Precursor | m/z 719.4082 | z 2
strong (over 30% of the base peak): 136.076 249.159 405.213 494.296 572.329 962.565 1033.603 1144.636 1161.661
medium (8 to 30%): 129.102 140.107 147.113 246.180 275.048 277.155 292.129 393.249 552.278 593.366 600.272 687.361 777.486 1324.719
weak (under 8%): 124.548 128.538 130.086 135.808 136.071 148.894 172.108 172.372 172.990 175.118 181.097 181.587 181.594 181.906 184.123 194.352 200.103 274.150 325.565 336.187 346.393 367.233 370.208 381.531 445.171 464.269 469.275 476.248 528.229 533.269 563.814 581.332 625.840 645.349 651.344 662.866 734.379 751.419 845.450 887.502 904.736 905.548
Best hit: IYQAGQK(prop)VTFVK - 90%
Modified residues: propionylation on K7
Chemical formula: C68H108N16O18
Precursor error: -0.6 ppm
Share of listed intensity explained: 79%
Backbone bonds with an ion: 11 of 11
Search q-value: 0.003
Protein: Uncharacterized protein (NVIE_021810, A0A060HSL5)
Protein positions: 17-28
Fragment assignments: {"1033.603": "y9", "962.565": "y8", "249.159": "a2", "1161.661": "y10", "572.329": "y10-H2O(2+)", "136.076": "imm(Y)", "494.296": "y4", "405.213": "b3", "1144.636": "y10-NH3", "292.129": "internal-YQ", "277.155": "b2", "777.486": "y6", "593.366": "y5", "393.249": "y3", "147.113": "y1", "1324.719": "y11", "246.180": "y2", "129.102": "y1-H2O", "581.332": "y10(2+)", "370.208": "internal-GQK(prop)", "476.248": "b4", "200.103": "internal-QA", "905.548": "y7", "172.108": "internal-QA-CO", "662.866": "y11(2+)", "845.450": "b7", "469.275": "internal-GQK(prop)V", "130.086": "y1-NH3", "533.269": "b5"}

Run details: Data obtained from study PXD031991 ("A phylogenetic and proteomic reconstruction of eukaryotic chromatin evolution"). Sample conditions: organism: Acanthamoeba castellanii; extract: acid-extracted histones. The sample was digested using trypsin. Acquisition details: instrument Orbitrap Fusion Lumos, fragmentation HCD.